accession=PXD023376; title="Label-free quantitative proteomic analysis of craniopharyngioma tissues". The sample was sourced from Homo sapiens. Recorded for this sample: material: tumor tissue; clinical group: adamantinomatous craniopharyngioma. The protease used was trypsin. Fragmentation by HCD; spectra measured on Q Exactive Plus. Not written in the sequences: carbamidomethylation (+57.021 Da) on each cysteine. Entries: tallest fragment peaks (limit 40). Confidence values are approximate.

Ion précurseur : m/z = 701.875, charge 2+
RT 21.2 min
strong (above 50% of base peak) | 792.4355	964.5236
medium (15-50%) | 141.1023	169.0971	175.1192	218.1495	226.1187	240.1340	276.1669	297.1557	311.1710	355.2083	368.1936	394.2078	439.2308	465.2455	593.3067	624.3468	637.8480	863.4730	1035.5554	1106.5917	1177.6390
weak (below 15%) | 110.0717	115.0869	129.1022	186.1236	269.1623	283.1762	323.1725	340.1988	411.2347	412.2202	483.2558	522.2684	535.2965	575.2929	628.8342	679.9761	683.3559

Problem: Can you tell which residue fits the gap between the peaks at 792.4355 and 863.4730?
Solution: The two peaks differ by 71.0375; this matches alanine (A), residue mass 71.0371.

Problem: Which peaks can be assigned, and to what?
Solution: Imm-H = 110.0717 | int. AP-CO = 141.1023 | int. AP = 169.0971 | y2 = 218.1495 | b3 = 226.1187 | int. APA = 240.1340 | a4 = 269.1623 | b4 = 297.1557 | int. APAA = 311.1710 | a5 = 340.1988 | y3 = 355.2083 | b5 = 368.1936 | a6 = 411.2347 | int. PAAAT = 412.2202 | b6 = 439.2308 | int. PAAATA = 483.2558 | b7-H2O = 522.2684 | int. PTAHK = 535.2965 | int. PAPTAH = 575.2929 | b14^2+ = 593.3067 | y6 = 624.3468 | y14-H2O^2+ = 628.8342 | y14^2+ = 637.8480 | y8 = 792.4355 | y9 = 863.4730 | y10 = 964.5236 | y11 = 1035.5554 | y12 = 1106.5917 | y13 = 1177.6390

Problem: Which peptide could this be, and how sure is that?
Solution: GAPAAATAPAPTAHKA
Certainty: near certain

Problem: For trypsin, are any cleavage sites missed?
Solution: Missed after K15; count 1.

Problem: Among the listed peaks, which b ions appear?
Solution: b3, b4, b5, b6 and b14.

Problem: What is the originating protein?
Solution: Histone H1.10 (H1-10, Q92522), residues 129 to 144.

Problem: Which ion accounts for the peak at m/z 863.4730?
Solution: The annotation at m/z 863.4730 is y9, which stands for the last 9 residues (APAPTAHKA), charge 1+.